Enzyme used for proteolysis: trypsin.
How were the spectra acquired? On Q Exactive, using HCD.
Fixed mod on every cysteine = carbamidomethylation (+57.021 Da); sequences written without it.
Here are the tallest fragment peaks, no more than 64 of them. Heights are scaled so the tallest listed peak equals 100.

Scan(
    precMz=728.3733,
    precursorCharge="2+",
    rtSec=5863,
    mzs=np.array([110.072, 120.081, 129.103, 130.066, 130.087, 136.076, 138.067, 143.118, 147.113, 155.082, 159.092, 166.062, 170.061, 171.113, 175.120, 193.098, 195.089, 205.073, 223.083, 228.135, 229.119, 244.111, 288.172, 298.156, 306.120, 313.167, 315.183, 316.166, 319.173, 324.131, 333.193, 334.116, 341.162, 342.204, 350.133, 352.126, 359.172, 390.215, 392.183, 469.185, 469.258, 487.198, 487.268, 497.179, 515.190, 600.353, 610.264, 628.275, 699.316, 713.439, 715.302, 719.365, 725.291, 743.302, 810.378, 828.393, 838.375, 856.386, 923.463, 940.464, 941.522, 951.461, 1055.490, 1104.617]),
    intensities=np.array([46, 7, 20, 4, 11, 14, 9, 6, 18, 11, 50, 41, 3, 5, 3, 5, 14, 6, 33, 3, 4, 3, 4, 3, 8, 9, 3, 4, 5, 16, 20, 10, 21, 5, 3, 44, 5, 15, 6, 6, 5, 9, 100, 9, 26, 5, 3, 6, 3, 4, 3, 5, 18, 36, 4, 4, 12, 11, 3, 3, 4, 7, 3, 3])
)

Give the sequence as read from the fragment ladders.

With a charge of 2+, the precursor at m/z 728.3733 amounts to 1454.732 Da as a neutral molecule.

y series read C-terminus first; origin at water plus a proton (19.018):
y1 147.113: +128.095 = K
y2 333.193: +186.080 = W
y3 390.215: +57.022 = G
y4 487.268: +97.053 = P
y5 600.353: +113.085 = L/I
y6 713.439: +113.086 = L/I
y 1104.617: +391.178 = residues not identified by this step
Subtract the last y ion from the whole peptide (MH+): 351.12 = residues not identified by this step

b ladder as read from the N-terminus, with a proton (1.007) as the base:
b1 166.062: +165.055 = H with the terminal +27.99
b2 223.083: +57.021 = G
b3 352.126: +129.043 = E
b4 515.190: +163.064 = Y
b5 628.275: +113.085 = L/I
b6 743.302: +115.027 = D
b7 856.386: +113.084 = L/I

The sequence assigned to this spectrum is (fo)-HGEYLDLLPGWK, and its computed mass is 1454.719 Da. Caveat: nothing in these steps tells L from I.

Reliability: 0.90
What each peak is:
  487.268 y4
  159.092 Imm-W
  110.072 Imm-H
  352.126 b3
  166.062 b1
  743.302 b6
  223.083 b2
  515.190 b4
  341.162 PGW internal
  129.103 y1-H2O
  333.193 y2
  725.291 b6-H2O
  147.113 y1
  324.131 a3
  390.215 y3
  136.076 Imm-Y
  195.089 a2
  838.375 b7-H2O
  155.082 PG internal
  856.386 b7
  130.087 y1-NH3
  334.116 b3-H2O
  138.067 a1
  487.198 a4
  497.179 b4-H2O
  951.461 b8-H2O
  392.183 YLD internal
  628.275 b5
  205.073 b2-H2O
  600.353 y5
  469.258 y4-H2O
  719.365 precursor-H2O²⁺
  342.204 LDL internal
  828.393 a7
  316.166 y2-NH3
  713.439 y6
  229.119 LD internal
  610.264 b5-H2O
  315.183 y2-H2O
  350.133 GEY internal
  244.111 GW internal
  1104.617 y9